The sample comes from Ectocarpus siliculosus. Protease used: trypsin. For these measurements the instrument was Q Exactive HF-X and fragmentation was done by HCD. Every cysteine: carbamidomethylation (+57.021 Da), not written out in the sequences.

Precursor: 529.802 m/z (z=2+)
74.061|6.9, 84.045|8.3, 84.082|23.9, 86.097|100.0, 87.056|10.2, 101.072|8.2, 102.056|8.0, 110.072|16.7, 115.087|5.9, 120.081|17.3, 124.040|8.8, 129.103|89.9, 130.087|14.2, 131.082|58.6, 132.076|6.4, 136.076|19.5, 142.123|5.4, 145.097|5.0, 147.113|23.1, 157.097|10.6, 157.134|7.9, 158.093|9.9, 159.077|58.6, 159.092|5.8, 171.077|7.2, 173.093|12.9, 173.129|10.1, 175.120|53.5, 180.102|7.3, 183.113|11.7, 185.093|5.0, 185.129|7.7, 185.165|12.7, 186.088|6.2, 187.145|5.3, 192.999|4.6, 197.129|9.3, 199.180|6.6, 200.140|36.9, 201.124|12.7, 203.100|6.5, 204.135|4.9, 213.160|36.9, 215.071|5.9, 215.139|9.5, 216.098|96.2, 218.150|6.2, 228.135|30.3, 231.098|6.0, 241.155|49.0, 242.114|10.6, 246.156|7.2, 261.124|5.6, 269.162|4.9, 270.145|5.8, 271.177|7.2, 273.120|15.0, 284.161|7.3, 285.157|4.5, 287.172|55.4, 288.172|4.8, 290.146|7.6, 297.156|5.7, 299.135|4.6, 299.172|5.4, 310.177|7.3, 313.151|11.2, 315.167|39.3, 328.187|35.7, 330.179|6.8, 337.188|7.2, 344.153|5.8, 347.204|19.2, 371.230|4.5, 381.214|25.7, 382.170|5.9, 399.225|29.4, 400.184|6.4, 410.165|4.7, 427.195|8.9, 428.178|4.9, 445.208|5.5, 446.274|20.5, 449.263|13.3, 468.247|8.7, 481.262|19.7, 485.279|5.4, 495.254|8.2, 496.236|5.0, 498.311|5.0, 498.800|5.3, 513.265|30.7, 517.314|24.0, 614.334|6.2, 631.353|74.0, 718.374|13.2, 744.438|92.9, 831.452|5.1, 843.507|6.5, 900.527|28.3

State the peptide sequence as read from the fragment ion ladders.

The 2+ precursor at m/z 529.802 corresponds to a neutral mass of 1057.589 Da.

From a start of water plus a proton (19.018), the y ions read from the C-terminal end:
y1 175.120: +156.102 = R
y2 246.156: +71.036 = A
y3 347.204: +101.048 = T
y4 446.274: +99.070 = V
y5 517.314: +71.040 = A
y6 631.353: +114.039 = N
y7 744.438: +113.085 = L/I
y8 843.507: +99.069 = V
y9 900.527: +57.020 = G
Intact peptide (MH+) less the final y ion: 158.07 = tentatively A + S, or G + T, order unknown

Here is the b series, read from the N-terminus and starting from a proton (1.007):
b2 159.077: +158.070 = tentatively A + S, or G + T, order unknown
b3 216.098: +57.021 = G
b4 315.167: +99.069 = V

These singly charged ions give only part of the sequence: <158.070>GVLNAVTAR. Each L may be isoleucine.

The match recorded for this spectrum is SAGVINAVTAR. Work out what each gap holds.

158.070 = SA (calculated 158.069)
The peptide's calculated mass is 1057.588 Da.

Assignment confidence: near certain, 99%
Fragment matches:
mz,ion
74.061,immonium T
86.097,immonium L/I
87.056,immonium N
129.103,int GV-CO
131.082,a2
145.097,int TA-CO
157.097,int GV
158.093,y1-NH3
159.077,b2
173.093,int TA
173.129,int VT-CO
175.120,y1
183.113,int VT-H2O
185.165,int VI-CO
186.088,int NA
200.140,int IN-CO
201.124,int VT
213.160,int VI
216.098,b3
228.135,int IN
246.156,y2
285.157,int NAV
287.172,a4
297.156,b4-H2O
299.172,int INA
315.167,b4
330.179,y3-NH3
347.204,y3
446.274,y4
517.314,y5
631.353,y6
744.438,y7
843.507,y8
900.527,y9